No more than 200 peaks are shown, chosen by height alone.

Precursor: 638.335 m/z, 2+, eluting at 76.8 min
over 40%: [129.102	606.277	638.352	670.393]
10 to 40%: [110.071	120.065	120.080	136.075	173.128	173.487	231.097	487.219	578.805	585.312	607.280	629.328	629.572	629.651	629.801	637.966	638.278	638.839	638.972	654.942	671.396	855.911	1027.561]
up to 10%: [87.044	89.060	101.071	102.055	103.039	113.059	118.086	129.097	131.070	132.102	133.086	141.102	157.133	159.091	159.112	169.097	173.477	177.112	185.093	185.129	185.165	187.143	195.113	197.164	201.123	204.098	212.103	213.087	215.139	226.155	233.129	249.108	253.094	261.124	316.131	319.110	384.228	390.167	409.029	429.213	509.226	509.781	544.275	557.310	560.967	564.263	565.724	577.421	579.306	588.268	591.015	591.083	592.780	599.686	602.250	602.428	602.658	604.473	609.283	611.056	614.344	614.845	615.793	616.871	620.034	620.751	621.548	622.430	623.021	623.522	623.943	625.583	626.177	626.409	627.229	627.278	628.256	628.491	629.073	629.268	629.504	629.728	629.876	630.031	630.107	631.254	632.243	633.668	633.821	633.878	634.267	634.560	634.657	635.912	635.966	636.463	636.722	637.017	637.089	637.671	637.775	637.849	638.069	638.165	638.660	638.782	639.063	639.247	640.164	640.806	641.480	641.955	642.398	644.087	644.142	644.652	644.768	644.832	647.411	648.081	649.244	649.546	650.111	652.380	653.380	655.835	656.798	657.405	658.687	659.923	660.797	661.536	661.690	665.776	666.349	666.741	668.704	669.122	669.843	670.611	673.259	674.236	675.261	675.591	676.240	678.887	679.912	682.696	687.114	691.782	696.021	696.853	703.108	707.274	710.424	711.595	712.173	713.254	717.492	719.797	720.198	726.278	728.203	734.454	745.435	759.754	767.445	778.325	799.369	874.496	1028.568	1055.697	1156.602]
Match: KLWEIPPYET
How sure: 99%
Modified residues: none
Explained intensity: 28%
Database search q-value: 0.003
Protein: Transmembrane protein 131 (TMEM131, Q92545)
Species: Homo sapiens
Order not shown by the fragments: K1-E4, P7-Y8
Explained peaks: 102.055 -> y1-18 | 120.065 -> y1 | 136.075 -> imm(Y) | 159.091 -> imm(W) | 231.097 -> y2-18 | 249.108 -> y2 | 384.228 -> b6^2 | 390.167 -> internal PYE | 429.213 -> internal LWE | 487.219 -> internal PPYE | 509.226 -> y4 | 557.310 -> b4 | 578.805 -> b9^2 | 579.306 -> b9^2+i | 588.268 -> y5-18 | 606.277 -> y5 | 607.280 -> y5+i | 629.328 -> precursor-18^2 | 642.398 -> a5 | 652.380 -> b5-18 | 653.380 -> b5-18+i | 670.393 -> b5 | 671.396 -> b5+i | 767.445 -> b6 | 1027.561 -> b8 | 1028.568 -> b8+i | 1156.602 -> b9

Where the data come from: The sample material stems from Homo sapiens. Recorded for this sample: run type: fraction series; strain: SK-N-MC expressing HLA-A*02:01; material: cells; health: Ewing sarcoma; treatment: interferon gamma; dose: 100 IU/mL; time: 24 h; extract: HLA class I peptides (bb7.2 immunoprecipitation); fraction: 3. The peptides were not produced by a protease digestion step. Setup: Orbitrap Fusion, HCD.